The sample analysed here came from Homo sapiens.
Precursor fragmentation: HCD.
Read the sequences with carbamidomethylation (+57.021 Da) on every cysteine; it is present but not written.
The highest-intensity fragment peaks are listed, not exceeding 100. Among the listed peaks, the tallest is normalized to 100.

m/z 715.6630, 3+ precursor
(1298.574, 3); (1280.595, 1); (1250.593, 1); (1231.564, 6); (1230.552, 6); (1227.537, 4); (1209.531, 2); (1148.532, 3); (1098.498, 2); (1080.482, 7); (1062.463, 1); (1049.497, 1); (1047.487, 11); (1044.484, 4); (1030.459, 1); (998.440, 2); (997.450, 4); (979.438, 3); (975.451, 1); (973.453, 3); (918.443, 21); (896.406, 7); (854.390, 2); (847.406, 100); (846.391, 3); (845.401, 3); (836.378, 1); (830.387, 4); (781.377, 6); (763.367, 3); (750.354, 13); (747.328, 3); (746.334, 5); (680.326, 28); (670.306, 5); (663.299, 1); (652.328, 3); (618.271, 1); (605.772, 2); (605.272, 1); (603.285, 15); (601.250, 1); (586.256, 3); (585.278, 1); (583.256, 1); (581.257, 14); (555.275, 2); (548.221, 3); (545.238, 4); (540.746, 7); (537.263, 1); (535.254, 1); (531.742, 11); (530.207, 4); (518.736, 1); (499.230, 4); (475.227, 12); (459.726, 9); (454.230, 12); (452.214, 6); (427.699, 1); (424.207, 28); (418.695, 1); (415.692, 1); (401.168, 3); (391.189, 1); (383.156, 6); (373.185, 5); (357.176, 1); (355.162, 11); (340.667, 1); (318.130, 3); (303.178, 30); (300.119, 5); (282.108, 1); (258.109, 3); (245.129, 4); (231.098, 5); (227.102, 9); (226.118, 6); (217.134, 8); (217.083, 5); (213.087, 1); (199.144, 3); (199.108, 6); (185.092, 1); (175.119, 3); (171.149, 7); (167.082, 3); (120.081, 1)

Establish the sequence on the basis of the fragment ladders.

Precursor (3+) at m/z 715.6630: neutral mass 2143.967 Da.

y series from the C-terminal end, starting value H2O + H+ (19.018):
y1 175.119: +156.101 = R
y2 303.178: +128.059 = Q
y4 475.227: +172.049 = a gap consistent with D + G
y5 603.285: +128.058 = Q
y6 750.354: +147.069 = F
y7 847.406: +97.052 = P
y8 918.443: +71.037 = A
y9 1047.487: +129.044 = E
y10 1148.532: +101.045 = T
Between the last y ion and the whole peptide (MH+): 996.44 = a gap, left open

Reading from the N-terminal end, the b series starts at a proton (1.007):
b2 227.102: +226.095 = a gap consistent with E + P
b4 452.214: +225.112 = a gap consistent with P + Q
b5 581.257: +129.043 = E
b6 680.326: +99.069 = V
b7 781.377: +101.051 = T
b8 896.406: +115.029 = D
b9 997.450: +101.044 = T
b10 1098.498: +101.048 = T
b11 1227.537: +129.039 = E
b12 1298.574: +71.037 = A

Partial sequence: {226.095}{225.112}EVTDTTEAPFQ{172.049}QR.

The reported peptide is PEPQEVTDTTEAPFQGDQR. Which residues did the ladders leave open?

- PE: calculated 226.095, observed 226.095
- PQ: calculated 225.111, observed 225.112
- GD: calculated 172.048, observed 172.049
Total: 2143.966 Da calculated, 2143.967 Da from the precursor.

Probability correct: 99%
Peaks accounted for:
| m/z | ion |
|---|---|
| 175.119 | y_1 |
| 303.178 | y_2 |
| 475.227 | y_4 |
| 603.285 | y_5 |
| 750.354 | y_6 |
| 847.406 | y_7 |
| 424.207 | y_7²⁺ |
| 918.443 | y_8 |
| 459.726 | y_8²⁺ |
| 1047.487 | y_9 |
| 1148.532 | y_10 |
| 227.102 | b_2 |
| 452.214 | b_4 |
| 581.257 | b_5 |
| 680.326 | b_6 |
| 781.377 | b_7 |
| 896.406 | b_8 |
| 997.450 | b_9 |
| 1098.498 | b_10 |
| 1227.537 | b_11 |
| 1298.574 | b_12 |
| 585.278 | y_5-H2O |
| 586.256 | y_5-NH3 |
| 830.387 | y_7-NH3 |
| 415.692 | y_7-NH3²⁺ |
| 1030.459 | y_9-NH3 |
| 1231.564 | y_11-H2O |
| 663.299 | b_6-NH3 |
| 763.367 | b_7-H2O |
| 979.438 | b_9-H2O |
| 1080.482 | b_10-H2O |
| 1209.531 | b_11-H2O |
| 199.108 | a_2 |
| 652.328 | a_6 |
| 213.087 | int. TE-H2O |
| 217.083 | int. TD |
| 217.134 | int. PF-CO |
| 226.118 | int. PQ |
| 231.098 | int. TE |
| 245.129 | int. PF |
| 258.109 | int. QE |
| 300.119 | int. TDT-H2O |
| 318.130 | int. TDT |
| 355.162 | int. EPQ |
| 357.176 | int. QEV |
| 373.185 | int. PFQ |
| 454.230 | int. PQEV |
| 545.238 | int. PFQGD |
| 555.275 | int. PQEVT |
| 670.306 | int. PQEVTD |
| 120.081 | immonium F |